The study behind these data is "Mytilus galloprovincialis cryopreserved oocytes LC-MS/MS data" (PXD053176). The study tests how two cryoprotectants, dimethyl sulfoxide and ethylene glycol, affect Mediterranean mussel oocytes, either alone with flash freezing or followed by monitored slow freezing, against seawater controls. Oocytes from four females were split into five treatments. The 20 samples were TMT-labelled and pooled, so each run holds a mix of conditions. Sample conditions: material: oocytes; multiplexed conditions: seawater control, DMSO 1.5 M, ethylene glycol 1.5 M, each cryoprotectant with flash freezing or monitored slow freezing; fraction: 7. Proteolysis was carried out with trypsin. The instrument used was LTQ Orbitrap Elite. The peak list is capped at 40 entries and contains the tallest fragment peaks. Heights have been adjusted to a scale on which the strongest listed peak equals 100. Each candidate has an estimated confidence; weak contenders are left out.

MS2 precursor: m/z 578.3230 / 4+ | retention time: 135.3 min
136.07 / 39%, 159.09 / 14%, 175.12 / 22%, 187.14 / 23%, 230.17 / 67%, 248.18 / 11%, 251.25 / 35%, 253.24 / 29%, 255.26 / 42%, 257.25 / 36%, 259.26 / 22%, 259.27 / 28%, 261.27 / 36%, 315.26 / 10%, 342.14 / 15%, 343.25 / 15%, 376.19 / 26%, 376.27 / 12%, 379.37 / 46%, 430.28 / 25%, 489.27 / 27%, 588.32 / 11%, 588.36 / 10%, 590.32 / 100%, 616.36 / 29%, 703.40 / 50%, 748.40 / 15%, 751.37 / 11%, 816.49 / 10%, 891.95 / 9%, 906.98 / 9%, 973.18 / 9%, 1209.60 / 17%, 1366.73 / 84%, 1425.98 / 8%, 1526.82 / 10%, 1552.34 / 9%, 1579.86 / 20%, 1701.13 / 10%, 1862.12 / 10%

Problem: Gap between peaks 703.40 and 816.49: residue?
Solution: Observed 113.09, residue mass 113.08, matched to leucine or isoleucine (L/I).

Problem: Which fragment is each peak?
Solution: [(175.12, "y1 +R"), (376.19, "y3 +SN"), (489.27, "y4 +I"), (590.32, "y5 +T"), (703.40, "y6 +I"), (816.49, "y7 +L"), (343.25, "b1 +(tmt)-I"), (430.28, "b2 +S"), (616.36, "b3 +W"), (1366.73, "b7"), (315.26, "a1"), (588.36, "a3"), (136.07, "imm Y"), (159.09, "imm W"), (230.17, "whole tag")]

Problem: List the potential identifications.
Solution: (tmt)-ISWYK(tmt)DDQLITISNR
Estimated probability: 99%

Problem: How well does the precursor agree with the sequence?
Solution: The mass error is -6.8 ppm, as the calculated m/z is 578.3269.